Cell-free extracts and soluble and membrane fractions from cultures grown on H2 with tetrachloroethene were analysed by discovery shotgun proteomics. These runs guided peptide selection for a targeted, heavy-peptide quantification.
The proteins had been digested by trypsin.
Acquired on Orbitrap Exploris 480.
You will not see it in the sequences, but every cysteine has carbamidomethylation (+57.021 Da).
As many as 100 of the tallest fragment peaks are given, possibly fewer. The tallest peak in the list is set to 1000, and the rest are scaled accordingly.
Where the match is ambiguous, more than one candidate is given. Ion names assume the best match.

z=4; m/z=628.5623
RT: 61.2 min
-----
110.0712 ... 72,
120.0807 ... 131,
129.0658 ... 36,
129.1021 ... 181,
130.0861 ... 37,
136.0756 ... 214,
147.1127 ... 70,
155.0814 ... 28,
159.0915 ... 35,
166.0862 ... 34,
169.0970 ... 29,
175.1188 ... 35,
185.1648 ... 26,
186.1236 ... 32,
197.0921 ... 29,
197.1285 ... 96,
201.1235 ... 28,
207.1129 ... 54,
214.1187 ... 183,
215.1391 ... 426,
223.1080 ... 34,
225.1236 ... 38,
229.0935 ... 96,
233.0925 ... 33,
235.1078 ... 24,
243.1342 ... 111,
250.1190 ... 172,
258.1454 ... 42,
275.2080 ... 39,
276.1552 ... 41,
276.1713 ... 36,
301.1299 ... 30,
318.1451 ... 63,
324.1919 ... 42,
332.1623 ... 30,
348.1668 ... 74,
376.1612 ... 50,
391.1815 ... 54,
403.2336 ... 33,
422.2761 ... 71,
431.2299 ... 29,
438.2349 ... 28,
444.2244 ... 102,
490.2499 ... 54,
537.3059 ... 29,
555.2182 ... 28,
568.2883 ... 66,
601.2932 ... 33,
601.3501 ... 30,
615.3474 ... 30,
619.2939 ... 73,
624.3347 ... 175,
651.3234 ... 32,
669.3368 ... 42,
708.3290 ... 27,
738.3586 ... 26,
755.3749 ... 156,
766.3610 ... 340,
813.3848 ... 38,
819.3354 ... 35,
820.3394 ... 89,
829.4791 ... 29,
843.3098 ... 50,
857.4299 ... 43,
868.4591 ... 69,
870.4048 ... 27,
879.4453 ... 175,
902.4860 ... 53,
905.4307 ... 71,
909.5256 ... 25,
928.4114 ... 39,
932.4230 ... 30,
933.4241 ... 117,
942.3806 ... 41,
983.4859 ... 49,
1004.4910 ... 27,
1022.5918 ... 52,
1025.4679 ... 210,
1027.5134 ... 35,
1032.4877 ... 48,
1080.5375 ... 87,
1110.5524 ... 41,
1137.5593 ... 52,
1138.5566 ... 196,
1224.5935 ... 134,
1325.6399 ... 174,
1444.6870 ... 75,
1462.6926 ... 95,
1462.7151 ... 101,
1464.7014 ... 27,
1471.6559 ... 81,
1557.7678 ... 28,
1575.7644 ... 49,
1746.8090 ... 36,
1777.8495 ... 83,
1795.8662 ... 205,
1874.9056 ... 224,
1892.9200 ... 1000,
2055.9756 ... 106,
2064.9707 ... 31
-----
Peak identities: 147.1127 y1 +K, 275.2080 y2 +K, 422.2761 y3 +F, 537.3059 y4 +D, 624.3347 y5 +S, 755.3749 y6 +M, 868.4591 y7 +L, 983.4859 y8 +D, 1080.5375 y9 +P, 1137.5593 y10 +G, 1224.5935 y11 +S, 1325.6399 y12 +T, 1462.6926 y13 +H, 1795.8662 y16 +GYI, 1892.9200 y17 +P, 2055.9756 y18 +Y, 243.1342 b2 +EI, 129.1021 y1-H2O, 130.0861 y1-NH3, 1444.6870 y13-H2O, 1557.7678 y14-H2O, 1777.8495 y16-H2O, 1874.9056 y17-H2O, 225.1236 b2-H2O, 324.1919 b3-H2O, 438.2349 b4-H2O, 601.2932 b5-H2O, 813.3848 b15-H2O++, 215.1391 a2, 155.0814 int(PG), 186.1236 int(VN-CO), 214.1187 int(VN), 276.1713 int(FK), 318.1451 int(YPG), 332.1623 int(LMS), 431.2299 int(PGYI), 568.2883 int(PGYIH), 669.3368 int(PGYIHT), 110.0712 immonium H, 120.0807 immonium F, 136.0756 immonium Y
Plausible peptides: {"EIVNYPGYIHTSGPDLMSDFKK": "firm"}
Molecular formula: C114H171N27O35S; Bond coverage: 17 of 21; Residues the ladder does not order: E1-I2, V3-N4, G7-I9